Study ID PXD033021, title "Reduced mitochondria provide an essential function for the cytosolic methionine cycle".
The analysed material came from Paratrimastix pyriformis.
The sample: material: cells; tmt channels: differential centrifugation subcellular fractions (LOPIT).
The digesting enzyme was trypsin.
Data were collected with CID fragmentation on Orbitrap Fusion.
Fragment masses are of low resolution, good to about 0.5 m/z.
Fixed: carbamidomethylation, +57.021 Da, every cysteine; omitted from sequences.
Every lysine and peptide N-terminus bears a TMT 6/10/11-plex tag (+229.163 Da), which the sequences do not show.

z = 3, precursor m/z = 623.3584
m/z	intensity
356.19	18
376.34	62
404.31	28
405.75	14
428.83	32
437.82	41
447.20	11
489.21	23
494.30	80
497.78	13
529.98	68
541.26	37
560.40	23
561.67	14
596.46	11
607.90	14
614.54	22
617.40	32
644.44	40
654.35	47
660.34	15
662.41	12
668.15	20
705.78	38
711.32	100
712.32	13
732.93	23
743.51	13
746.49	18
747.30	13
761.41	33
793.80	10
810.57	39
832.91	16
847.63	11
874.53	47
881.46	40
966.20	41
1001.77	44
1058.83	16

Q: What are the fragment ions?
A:
404.31 y4+
541.26 y5+ +H
654.35 y6+ +L
711.32 y7+ +G
356.19 y7++
810.57 y8+ +V
405.75 y8++
881.46 y9+ +A
497.78 y10++ +L
662.41 y13++ +DTL
746.49 y15++ +AP
660.34 b4+
761.41 b5+ +T
874.53 b6+ +L
529.98 b8++ +LA
607.90 b10++ +VG
732.93 b12++ +LH
847.63 b15++ +SAA
617.40 prec-H2O+++
712.32 y7+ M+1

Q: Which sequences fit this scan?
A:
  FAPDTLLAVGLHSAAR [99%]

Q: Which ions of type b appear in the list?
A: b4, b5, b6, b8, b10, b12 and b15.

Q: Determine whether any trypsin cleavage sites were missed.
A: Count: 0.